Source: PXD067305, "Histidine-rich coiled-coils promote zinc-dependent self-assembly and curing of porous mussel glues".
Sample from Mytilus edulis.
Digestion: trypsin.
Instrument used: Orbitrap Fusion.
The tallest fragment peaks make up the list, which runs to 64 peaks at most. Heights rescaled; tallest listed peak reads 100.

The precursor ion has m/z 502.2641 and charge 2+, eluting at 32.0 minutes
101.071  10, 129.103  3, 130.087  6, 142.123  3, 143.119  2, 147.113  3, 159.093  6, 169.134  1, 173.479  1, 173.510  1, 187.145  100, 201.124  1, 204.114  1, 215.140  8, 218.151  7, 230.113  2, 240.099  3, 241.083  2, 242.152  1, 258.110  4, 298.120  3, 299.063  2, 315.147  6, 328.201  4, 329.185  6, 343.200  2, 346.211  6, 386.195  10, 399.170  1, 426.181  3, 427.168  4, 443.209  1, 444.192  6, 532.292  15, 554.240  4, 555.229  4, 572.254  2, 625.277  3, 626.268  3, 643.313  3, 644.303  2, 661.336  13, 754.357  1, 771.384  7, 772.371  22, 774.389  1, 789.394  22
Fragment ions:
147.113 → y1
218.151 → y2
346.211 → y3
532.292 → y4
661.336 → y5
789.394 → y6
215.140 → b2
343.200 → b3
129.103 → y1-H2O
130.087 → y1-NH3
201.124 → y2-NH3
328.201 → y3-H2O
329.185 → y3-NH3
644.303 → y5-NH3
771.384 → y6-H2O
772.371 → y6-NH3
386.195 → y6-H2O^2
187.145 → a2
230.113 → internal-QE-CO
240.099 → internal-QE-H2O
242.152 → internal-IQ
258.110 → internal-QE
315.147 → internal-WQ
426.181 → internal-QEW-H2O
444.192 → internal-QEW
572.254 → internal-QEWQ
101.071 → imm Q
159.093 → imm W
Suggested sequence: TIQEWQAK (99%)
Modified residues: none
Precursor mass error: +0.2 ppm
Matched intensity: 87%
Bond coverage: 6 of 7
Source protein: MYH6_7 (MEDL_36678, A0A8S3SV11)
Residues: 1492-1499
Order not fixed by the main ion series: T1-I2